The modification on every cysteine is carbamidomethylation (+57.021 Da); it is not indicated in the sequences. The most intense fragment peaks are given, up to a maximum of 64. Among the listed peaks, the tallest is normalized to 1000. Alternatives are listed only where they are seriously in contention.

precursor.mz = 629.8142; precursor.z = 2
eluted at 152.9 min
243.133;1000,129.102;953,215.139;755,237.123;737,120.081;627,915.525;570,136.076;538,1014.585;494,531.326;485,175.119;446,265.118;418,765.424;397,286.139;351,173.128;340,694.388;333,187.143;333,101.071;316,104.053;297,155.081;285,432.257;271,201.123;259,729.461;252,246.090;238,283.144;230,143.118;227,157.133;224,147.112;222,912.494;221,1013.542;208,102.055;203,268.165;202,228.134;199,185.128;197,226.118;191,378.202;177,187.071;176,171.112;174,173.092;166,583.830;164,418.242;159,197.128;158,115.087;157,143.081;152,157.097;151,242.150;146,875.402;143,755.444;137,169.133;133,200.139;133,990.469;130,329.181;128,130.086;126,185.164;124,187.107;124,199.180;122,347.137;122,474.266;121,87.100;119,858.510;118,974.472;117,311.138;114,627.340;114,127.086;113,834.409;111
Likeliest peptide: MNTFAYIGSVR (99%)
Mods: none
Error: -3.0 ppm
Share of listed intensity explained: 24%
Bond coverage: 7 of 10
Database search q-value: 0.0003
Peak identities: {"y1": 175.119, "y4": 418.242, "y5": 531.326, "y6": 694.388, "y7": 765.424, "y8": 912.494, "y9": 1013.542, "b2": 246.090, "b3": 347.137, "immonium M": 104.053, "immonium F": 120.081, "immonium Y": 136.076}
Likely interfering peptide: LEVGEVVVGTVR, 2+, precursor 628.86. Ions: b2 243.133, y4 432.257, b6 627.340, y7 729.461, y8 858.510, y9 915.525

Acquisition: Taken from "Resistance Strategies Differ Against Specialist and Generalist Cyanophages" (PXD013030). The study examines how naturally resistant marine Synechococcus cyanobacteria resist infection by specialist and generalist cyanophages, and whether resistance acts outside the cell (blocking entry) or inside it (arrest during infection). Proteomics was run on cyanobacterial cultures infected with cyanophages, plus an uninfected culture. The sample: organism: Synechococcus; treatment: cyanophage infection. Digestion protease: trypsin. MS2 spectra: HCD, acquired on Q Exactive.